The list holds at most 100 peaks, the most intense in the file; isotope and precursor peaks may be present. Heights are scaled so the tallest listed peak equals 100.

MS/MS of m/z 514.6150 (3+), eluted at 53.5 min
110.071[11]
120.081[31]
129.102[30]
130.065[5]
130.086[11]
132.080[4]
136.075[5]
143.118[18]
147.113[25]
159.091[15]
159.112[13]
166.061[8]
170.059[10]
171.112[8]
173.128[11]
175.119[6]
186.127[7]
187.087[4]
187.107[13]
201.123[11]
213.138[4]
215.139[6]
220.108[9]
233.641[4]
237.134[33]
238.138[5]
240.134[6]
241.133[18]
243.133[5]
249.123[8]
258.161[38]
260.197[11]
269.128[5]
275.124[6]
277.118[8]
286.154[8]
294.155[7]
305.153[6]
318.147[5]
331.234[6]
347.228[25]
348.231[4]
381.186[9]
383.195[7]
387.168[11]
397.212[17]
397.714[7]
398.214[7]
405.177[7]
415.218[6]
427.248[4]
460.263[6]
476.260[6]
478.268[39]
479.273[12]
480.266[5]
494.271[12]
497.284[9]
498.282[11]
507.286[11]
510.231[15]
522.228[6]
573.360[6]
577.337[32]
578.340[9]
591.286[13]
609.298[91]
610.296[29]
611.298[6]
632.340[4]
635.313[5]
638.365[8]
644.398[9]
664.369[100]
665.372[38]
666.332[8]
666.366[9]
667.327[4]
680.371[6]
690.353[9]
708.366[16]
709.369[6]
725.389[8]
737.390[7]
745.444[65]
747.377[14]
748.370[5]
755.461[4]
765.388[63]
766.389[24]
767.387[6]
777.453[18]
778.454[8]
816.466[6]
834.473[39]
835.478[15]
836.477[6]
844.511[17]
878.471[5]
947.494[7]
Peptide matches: {"VHGSIDVGLSVMSIK": "99%"}
PTMs: none
Mass error: -3.3 ppm
Intensity explained: 66%
Source protein: Oxysterol-binding protein-related protein 6 (OSBPL6, Q9BZF3)
Neutral mass: 1540.823 Da
Order not shown by the fragments: V1-H2
Peak assignments: 110.071 -> imm H; 129.102 -> y1-18; 130.086 -> y1-17; 143.118 -> internal GL-28; 147.113 -> y1; 159.112 -> internal SV-28; 171.112 -> internal GL; 173.128 -> internal SI-28; 187.107 -> internal SV; 201.123 -> internal SI; 237.134 -> b2; 238.138 -> b2 isotope; 260.197 -> y2; 294.155 -> b3; 305.153 -> b6^2+; 318.147 -> internal SVM; 347.228 -> y3; 348.231 -> y3 isotope; 381.186 -> b4; 383.195 -> b8^2+; 405.177 -> internal SVMS; 415.218 -> internal SIDV; 460.263 -> y4-18; 476.260 -> b5-18; 478.268 -> y4; 479.273 -> y4 isotope; 494.271 -> b5; 577.337 -> y5; 578.340 -> y5 isotope; 591.286 -> b6-18; 609.298 -> b6; 610.296 -> b6 isotope; 611.298 -> b6 2nd isotope; 664.369 -> y6; 665.372 -> y6 isotope; 680.371 -> a7; 690.353 -> b7-18; 708.366 -> b7; 709.369 -> b7 isotope; 737.390 -> a8; 747.377 -> b8-18; 765.388 -> b8; 766.389 -> b8 isotope; 767.387 -> b8 2nd isotope; 777.453 -> y7; 778.454 -> y7 isotope; 816.466 -> y8-18; 834.473 -> y8; 835.478 -> y8 isotope; 836.477 -> y8 2nd isotope; 878.471 -> b9; 947.494 -> b10-18

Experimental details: Species of origin: Homo sapiens. Protein digestion was performed with trypsin. Dissociation method: HCD.